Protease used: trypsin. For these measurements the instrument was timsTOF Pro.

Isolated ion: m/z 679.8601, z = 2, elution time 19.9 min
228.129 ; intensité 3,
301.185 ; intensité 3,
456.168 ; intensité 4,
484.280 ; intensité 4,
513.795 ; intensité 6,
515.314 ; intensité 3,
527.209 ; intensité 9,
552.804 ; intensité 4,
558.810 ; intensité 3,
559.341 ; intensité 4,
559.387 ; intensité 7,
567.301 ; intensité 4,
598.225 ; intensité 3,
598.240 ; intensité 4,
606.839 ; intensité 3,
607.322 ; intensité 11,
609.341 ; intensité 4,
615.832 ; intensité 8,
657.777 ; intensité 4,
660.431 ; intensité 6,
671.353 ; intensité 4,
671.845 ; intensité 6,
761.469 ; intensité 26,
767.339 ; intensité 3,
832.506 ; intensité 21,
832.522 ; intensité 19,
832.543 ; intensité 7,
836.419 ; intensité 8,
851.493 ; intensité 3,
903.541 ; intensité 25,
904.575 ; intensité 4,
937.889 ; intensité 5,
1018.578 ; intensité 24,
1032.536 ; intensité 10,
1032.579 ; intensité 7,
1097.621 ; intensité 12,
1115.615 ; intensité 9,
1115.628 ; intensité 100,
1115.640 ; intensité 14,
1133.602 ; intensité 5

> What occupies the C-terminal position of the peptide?
K, that is, lysine.

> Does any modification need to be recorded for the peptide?
None to report.

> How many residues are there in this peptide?
14 amino acid residues.

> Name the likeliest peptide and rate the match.
AGDPDAATTLSVLK
Conf.: confident
Runners-up: none in contention

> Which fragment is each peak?
559.39 is y5 | 660.43 is y6 | 761.47 is y7 | 832.52 is y8 | 903.54 is y9 | 1018.58 is y10 | 1115.63 is y11 | 615.83 is y12++ | 456.17 is b5 | 527.21 is b6 | 598.24 is b7 | 1097.62 is y11-H2O | 606.84 is y12-H2O++ | 607.32 is y12-NH3++ | 671.35 is precursor-NH3++